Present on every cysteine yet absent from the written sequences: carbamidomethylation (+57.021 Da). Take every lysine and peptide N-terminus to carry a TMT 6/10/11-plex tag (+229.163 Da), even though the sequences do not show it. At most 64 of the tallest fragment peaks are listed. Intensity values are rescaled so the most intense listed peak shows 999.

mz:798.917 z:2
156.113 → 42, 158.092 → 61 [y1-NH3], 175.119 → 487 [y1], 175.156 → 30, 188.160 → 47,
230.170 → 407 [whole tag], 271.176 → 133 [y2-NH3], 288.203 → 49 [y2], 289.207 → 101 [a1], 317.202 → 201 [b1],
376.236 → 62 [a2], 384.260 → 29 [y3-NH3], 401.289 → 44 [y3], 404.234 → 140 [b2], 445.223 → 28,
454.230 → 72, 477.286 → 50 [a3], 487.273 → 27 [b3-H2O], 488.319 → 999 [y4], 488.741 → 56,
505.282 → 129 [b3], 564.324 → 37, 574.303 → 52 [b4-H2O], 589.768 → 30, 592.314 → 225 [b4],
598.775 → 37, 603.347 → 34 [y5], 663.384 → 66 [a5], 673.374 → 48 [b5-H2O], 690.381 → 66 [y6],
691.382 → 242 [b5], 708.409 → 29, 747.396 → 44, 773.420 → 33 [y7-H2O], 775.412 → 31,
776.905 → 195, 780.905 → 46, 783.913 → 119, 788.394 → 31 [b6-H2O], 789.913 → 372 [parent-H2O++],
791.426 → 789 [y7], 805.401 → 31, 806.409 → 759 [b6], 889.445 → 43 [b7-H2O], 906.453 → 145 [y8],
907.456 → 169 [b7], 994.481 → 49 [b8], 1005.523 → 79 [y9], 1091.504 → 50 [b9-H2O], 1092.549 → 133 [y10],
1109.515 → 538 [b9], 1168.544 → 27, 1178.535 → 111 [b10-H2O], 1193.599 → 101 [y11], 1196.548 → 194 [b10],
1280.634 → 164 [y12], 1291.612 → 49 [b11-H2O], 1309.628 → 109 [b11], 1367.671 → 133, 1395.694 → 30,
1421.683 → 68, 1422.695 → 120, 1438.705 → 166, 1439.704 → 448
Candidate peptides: {"SSTSVDTSDSLLR": "99%"}
Molecular formula: C62[13C]4H114N17[15N]O27
Intensity explained: 80%
Bond coverage: 12 of 12
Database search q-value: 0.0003
Precursor neutral mass: 1595.819 Da

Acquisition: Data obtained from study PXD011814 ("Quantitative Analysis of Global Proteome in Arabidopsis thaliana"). The biological source of the sample is Arabidopsis thaliana. Sample conditions: material: seedling. The proteins underwent trypsin digestion. The spectra come from Q Exactive, and fragmentation was by HCD.